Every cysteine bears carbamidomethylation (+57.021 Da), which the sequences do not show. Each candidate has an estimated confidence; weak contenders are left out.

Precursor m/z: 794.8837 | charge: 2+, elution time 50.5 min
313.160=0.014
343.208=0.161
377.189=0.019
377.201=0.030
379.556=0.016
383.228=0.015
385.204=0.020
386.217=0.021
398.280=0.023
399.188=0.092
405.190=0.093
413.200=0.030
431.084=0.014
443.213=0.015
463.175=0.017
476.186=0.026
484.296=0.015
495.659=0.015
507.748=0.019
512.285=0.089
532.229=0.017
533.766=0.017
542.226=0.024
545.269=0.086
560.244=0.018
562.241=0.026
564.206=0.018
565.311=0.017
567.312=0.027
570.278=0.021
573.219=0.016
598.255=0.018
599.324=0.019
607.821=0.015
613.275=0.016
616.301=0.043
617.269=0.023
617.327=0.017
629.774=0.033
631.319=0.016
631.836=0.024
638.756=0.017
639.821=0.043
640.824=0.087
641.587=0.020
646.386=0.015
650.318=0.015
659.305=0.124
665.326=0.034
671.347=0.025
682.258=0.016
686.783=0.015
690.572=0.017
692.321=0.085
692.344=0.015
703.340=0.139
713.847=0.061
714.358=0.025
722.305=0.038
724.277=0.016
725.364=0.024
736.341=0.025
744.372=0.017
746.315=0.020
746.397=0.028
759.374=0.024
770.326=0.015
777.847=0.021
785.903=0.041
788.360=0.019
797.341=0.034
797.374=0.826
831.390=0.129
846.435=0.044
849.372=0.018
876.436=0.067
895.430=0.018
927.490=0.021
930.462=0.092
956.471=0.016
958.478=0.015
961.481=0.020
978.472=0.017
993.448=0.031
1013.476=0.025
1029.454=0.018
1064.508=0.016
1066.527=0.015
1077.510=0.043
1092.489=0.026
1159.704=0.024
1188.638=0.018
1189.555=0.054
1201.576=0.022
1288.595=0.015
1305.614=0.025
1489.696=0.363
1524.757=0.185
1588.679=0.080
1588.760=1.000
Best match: VPSDLM(ox)VQSASDPAR, 99%
PTMs: oxidation on M6
Molecular formula: C65H109N19O25S
Mass error: -2.2 ppm
Matched intensity: 42%
Bond coverage: 10 of 14
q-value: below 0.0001
Taxon: Schizosaccharomyces pombe
Measured neutral mass: 1587.753 Da
Annotated peaks: y3 (343.208), b4 (399.188), y5 (545.269), y6 (616.301), b6 (659.305), y7 (703.340), y14-18(2+) (736.341), y8 (831.390), y9 (930.462), y10 (1077.510), y12-17 (1288.595), y12 (1305.614), y14 (1489.696), parent (1588.760)

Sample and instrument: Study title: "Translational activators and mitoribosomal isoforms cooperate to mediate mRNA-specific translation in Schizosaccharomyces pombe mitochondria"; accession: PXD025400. The sample was sourced from Schizosaccharomyces pombe 927. Recorded for this sample: material: mitochondria; extract: anti-cMyc immunoprecipitate. The peptides result from digestion with trypsin. Run on timsTOF Pro.